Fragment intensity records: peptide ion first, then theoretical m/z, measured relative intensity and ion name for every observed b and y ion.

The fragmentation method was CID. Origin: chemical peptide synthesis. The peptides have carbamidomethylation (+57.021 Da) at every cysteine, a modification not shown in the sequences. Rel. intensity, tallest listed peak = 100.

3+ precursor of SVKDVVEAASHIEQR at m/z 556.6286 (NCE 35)
152.092 : 1 [y2++]
158.105 : 1 [b3++]
175.119 : 2 [y1]
187.108 : 7 [b2]
215.618 : 2 [b4++]
216.614 : 1 [y3++]
265.153 : 1 [b5++]
273.156 : 1 [y4++]
303.178 : 39 [y2]
314.687 : 2 [b6++]
315.203 : 3 [b3]
341.685 : 19 [y5++]
379.208 : 2 [b7++]
414.727 : 6 [b8++]
420.720 : 7 [y7++]
430.230 : 11 [b4]
432.220 : 26 [y3]
450.245 : 3 [b9++]
493.761 : 10 [b10++]
529.298 : 15 [b5]
545.304 : 44 [y4]
562.291 : 7 [b11++]
570.294 : 38 [y10++]
618.833 : 9 [b12++]
619.828 : 30 [y11++]
628.366 : 6 [b6]
677.341 : 91 [y12++]
682.363 : 23 [y5]
683.354 : 48 [b13++]
741.389 : 100 [y13++]
747.383 : 4 [b14++]
757.409 : 12 [b7]
769.395 : 27 [y6]
790.923 : 2 [y14++]
828.446 : 6 [b8]
840.432 : 12 [y7]
899.483 : 6 [b9]
911.469 : 10 [y8]
986.515 : 6 [b10]
1040.512 : 7 [y9]
1123.574 : 1 [b11]
1139.580 : 2 [y10]
1236.658 : 1 [b12]
1238.649 : 1 [y11]
1353.676 : 1 [y12]
1365.701 : 1 [b13]

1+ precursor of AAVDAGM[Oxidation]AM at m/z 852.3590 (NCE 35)
357.177 : 2 [b4]
368.131 : 7 [y3]
425.152 : 11 [y4]
428.214 : 7 [b5]
485.235 : 5 [b6]
496.189 : 13 [y5]
611.216 : 30 [y6]
632.271 : 50 [b7]
703.308 : 100 [b8]
710.285 : 24 [y7]
781.322 : 1 [y8]

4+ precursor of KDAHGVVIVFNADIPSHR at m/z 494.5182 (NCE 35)
151.413 : 1 [b4+++]
158.087 : 1 [b3++]
166.092 : 1 [y4+++]
175.119 : 7 [y1]
200.109 : 1 [y3++]
226.616 : 1 [b4++]
236.466 : 1 [b7+++]
242.129 : 1 [y6+++]
244.129 : 1 [b2]
248.635 : 19 [y4++]
255.127 : 2 [b5++]
274.161 : 1 [b8+++]
304.661 : 6 [b6++]
305.177 : 18 [y5++]
307.184 : 1 [b9+++]
312.178 : 3 [y2]
315.166 : 1 [b3]
352.846 : 1 [y9+++]
354.195 : 11 [b7++]
356.206 : 2 [b10+++]
362.690 : 2 [y6++]
385.868 : 2 [y10+++]
394.221 : 4 [b11+++]
398.209 : 3 [y7++]
399.210 : 8 [y3]
410.737 : 13 [b8++]
417.900 : 10 [b12+++]
423.563 : 3 [y11+++]
452.225 : 7 [b4]
455.230 : 4 [y8++]
456.242 : 11 [b13+++]
456.586 : 11 [y12+++]
460.272 : 26 [b9++]
489.609 : 1 [y13+++]
493.937 : 1 [b14+++]
496.263 : 1 [y4]
508.616 : 2 [y14+++]
509.247 : 2 [b5]
526.288 : 3 [b15+++]
528.765 : 8 [y9++]
533.806 : 6 [b10++]
554.302 : 3 [y15+++]
555.298 : 2 [b16+++]
578.299 : 29 [y10++]
590.827 : 10 [b11++]
608.315 : 6 [b6]
609.347 : 8 [y5]
616.323 : 16 [y17+++]
626.346 : 10 [b12++]
634.841 : 19 [y11++]
683.859 : 100 [b13++]
684.375 : 100 [y12++]
707.383 : 5 [b7]
724.374 : 6 [y6]
733.909 : 1 [y13++]
740.401 : 11 [b14++]
762.420 : 2 [y14++]
795.411 : 2 [y7]
820.468 : 3 [b8]
832.444 : 1 [b16++]
900.973 : 1 [b17++]
909.454 : 1 [y8]
919.536 : 3 [b9]
1056.522 : 1 [y9]
1066.604 : 1 [b10]
1155.591 : 1 [y10]
1180.647 : 1 [b11]
1268.675 : 1 [y11]
1366.711 : 1 [b13]
1367.743 : 1 [y12]

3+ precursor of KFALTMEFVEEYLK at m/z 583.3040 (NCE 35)
174.108 : 1 [b3++]
212.134 : 1 [y3++]
260.197 : 7 [y2]
276.171 : 2 [b2]
281.173 : 1 [b5++]
341.176 : 4 [y5++]
347.208 : 3 [b3]
390.711 : 19 [y6++]
411.215 : 19 [b7++]
423.260 : 12 [y3]
460.292 : 18 [b4]
464.245 : 32 [y7++]
484.749 : 21 [b8++]
528.766 : 10 [y8++]
534.283 : 32 [b9++]
552.303 : 32 [y4]
561.340 : 26 [b5]
594.286 : 3 [y9++]
598.805 : 9 [b10++]
644.810 : 6 [y10++]
663.326 : 20 [b11++]
681.345 : 100 [y5]
692.380 : 17 [b6]
701.352 : 2 [y11++]
736.871 : 8 [y12++]
744.858 : 29 [b12++]
780.414 : 52 [y6]
801.400 : 67 [b13++]
810.405 : 5 [y13++]
821.423 : 37 [b7]
927.482 : 27 [y7]
968.491 : 19 [b8]
1056.525 : 5 [y8]
1067.559 : 5 [b9]
1187.565 : 1 [y9]
1196.602 : 1 [b10]
1325.645 : 1 [b11]
1488.708 : 1 [b12]

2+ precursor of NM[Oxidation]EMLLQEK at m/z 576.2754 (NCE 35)
259.153 : 1 [y4++]
262.086 : 29 [b2]
276.155 : 13 [y2]
381.215 : 1 [y6++]
391.128 : 18 [b3]
404.214 : 33 [y3]
517.298 : 52 [y4]
519.254 : 22 [y8++]
522.169 : 19 [b4]
630.382 : 44 [y5]
635.253 : 19 [b5]
748.337 : 19 [b6]
761.423 : 50 [y6]
876.395 : 10 [b7]
890.465 : 100 [y7]
1005.438 : 7 [b8]
1037.501 : 1 [y8]

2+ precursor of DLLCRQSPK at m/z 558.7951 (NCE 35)
229.118 : 9 [b2]
230.132 : 1 [y4++]
244.166 : 17 [y2]
308.182 : 1 [y5++]
331.198 : 5 [y3]
342.202 : 3 [b3]
388.198 : 4 [y6++]
393.700 : 1 [b6++]
437.216 : 2 [b7++]
444.740 : 24 [y7++]
459.256 : 3 [y4]
485.742 : 1 [b8++]
501.282 : 100 [y8++]
615.357 : 6 [y5]
658.334 : 5 [b5]
775.388 : 21 [y6]
786.393 : 9 [b6]
873.425 : 45 [b7]
888.472 : 9 [y7]
970.477 : 1 [b8]
1001.556 : 1 [y8]

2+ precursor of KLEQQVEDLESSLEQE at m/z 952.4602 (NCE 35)
276.119 : 5 [y2]
371.229 : 10 [b3]
405.162 : 9 [y3]
485.746 : 2 [b8++]
499.287 : 6 [b4]
518.246 : 10 [y4]
542.288 : 1 [b9++]
605.278 : 12 [y5]
606.809 : 7 [b10++]
627.346 : 11 [b5]
650.325 : 2 [b11++]
692.310 : 44 [y6]
726.414 : 39 [b6]
750.383 : 11 [b13++]
814.904 : 25 [b14++]
821.352 : 40 [y7]
855.457 : 40 [b7]
878.934 : 83 [b15++]
934.436 : 43 [y8]
970.484 : 23 [b8]
1049.463 : 16 [y9]
1083.568 : 67 [b9]
1178.506 : 23 [y10]
1212.611 : 100 [b10]
1277.574 : 8 [y11]
1299.643 : 25 [b11]
1386.675 : 26 [b12]
1405.633 : 4 [y12]
1499.759 : 44 [b13]
1533.692 : 4 [y13]
1628.801 : 43 [b14]
1662.734 : 3 [y14]
1756.860 : 1 [b15]
1775.818 : 1 [y15]

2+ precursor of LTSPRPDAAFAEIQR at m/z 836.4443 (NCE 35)
302.171 : 1 [b3]
303.178 : 1 [y2]
384.206 : 1 [b7++]
399.224 : 3 [b4]
416.262 : 16 [y3]
453.246 : 1 [y8++]
455.243 : 1 [b9++]
545.304 : 3 [y4]
555.325 : 12 [b5]
559.285 : 3 [y10++]
564.296 : 2 [b11++]
616.341 : 4 [y5]
628.817 : 3 [b12++]
637.336 : 1 [y11++]
652.378 : 3 [b6]
685.359 : 1 [b13++]
685.862 : 18 [y12++]
729.378 : 8 [y13++]
749.388 : 7 [b14++]
763.410 : 9 [y6]
767.405 : 92 [b7]
779.902 : 5 [y14++]
838.442 : 1 [b8]
905.484 : 100 [y8]
909.479 : 4 [b9]
1020.511 : 4 [y9]
1056.547 : 6 [b10]
1117.564 : 44 [y10]
1127.584 : 7 [b11]
1256.627 : 36 [b12]
1273.665 : 1 [y11]
1369.711 : 8 [b13]
1370.718 : 5 [y12]
1457.750 : 1 [y13]
1497.770 : 12 [b14]

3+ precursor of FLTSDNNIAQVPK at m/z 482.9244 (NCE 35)
147.113 : 1 [y1]
172.121 : 1 [y3++]
236.150 : 1 [y4++]
244.166 : 3 [y2]
261.160 : 1 [b2]
271.668 : 3 [y5++]
328.211 : 2 [y6++]
343.234 : 3 [y3]
362.207 : 2 [b3]
385.232 : 2 [y7++]
442.253 : 2 [y8++]
449.239 : 3 [b4]
471.293 : 60 [y4]
499.767 : 2 [y9++]
542.330 : 100 [y5]
543.283 : 25 [y10++]
564.266 : 2 [b5]
593.807 : 8 [y11++]
650.349 : 4 [y12++]
655.414 : 4 [y6]
678.309 : 1 [b6]
769.457 : 1 [y7]
792.352 : 4 [b7]
883.500 : 1 [y8]
905.436 : 1 [b8]
976.473 : 1 [b9]
998.527 : 1 [y9]
1203.600 : 1 [b11]

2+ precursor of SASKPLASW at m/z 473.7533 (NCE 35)
159.076 : 26 [b2]
205.097 : 48 [y1]
236.132 : 1 [b5++]
246.108 : 7 [b3]
292.129 : 61 [y2]
328.192 : 1 [b7++]
351.203 : 1 [y6++]
363.166 : 9 [y3]
371.708 : 3 [b8++]
374.203 : 7 [b4]
394.719 : 7 [y7++]
430.237 : 3 [y8++]
471.256 : 1 [b5]
476.250 : 1 [y4]
573.303 : 23 [y5]
584.340 : 12 [b6]
655.377 : 70 [b7]
701.398 : 8 [y6]
742.409 : 75 [b8]
788.430 : 100 [y7]
859.467 : 1 [y8]

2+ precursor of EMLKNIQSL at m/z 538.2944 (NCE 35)
219.134 : 18 [y2]
261.090 : 6 [b2]
308.660 : 1 [b5++]
347.193 : 1 [y3]
365.202 : 2 [b6++]
374.174 : 3 [b3]
408.253 : 17 [y7++]
460.277 : 7 [y4]
472.747 : 100 [b8++]
473.773 : 5 [y8++]
502.269 : 4 [b4]
574.320 : 1 [y5]
616.312 : 1 [b5]
702.414 : 7 [y6]
729.396 : 1 [b6]
815.499 : 10 [y7]
857.455 : 2 [b7]
944.487 : 24 [b8]
946.539 : 2 [y8]

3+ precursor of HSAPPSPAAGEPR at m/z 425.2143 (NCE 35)
175.119 : 1 [y1]
197.098 : 1 [b4++]
201.111 : 1 [y3++]
225.098 : 1 [b2]
245.624 : 2 [b5++]
265.140 : 3 [y5++]
272.172 : 12 [y2]
289.140 : 7 [b6++]
296.135 : 2 [b3]
337.666 : 12 [b7++]
349.185 : 100 [y7++]
373.185 : 51 [b8++]
392.701 : 3 [y8++]
393.188 : 3 [b4]
401.214 : 6 [y3]
408.704 : 75 [b9++]
437.214 : 7 [b10++]
441.227 : 1 [y9++]
458.236 : 67 [y4]
501.736 : 4 [b11++]
525.272 : 1 [y11++]
529.273 : 27 [y5]
568.788 : 1 [y12++]
577.273 : 39 [b6]
600.310 : 9 [y6]
697.363 : 5 [y7]
745.363 : 3 [b8]
784.395 : 1 [y8]
816.400 : 1 [b9]
873.421 : 1 [b10]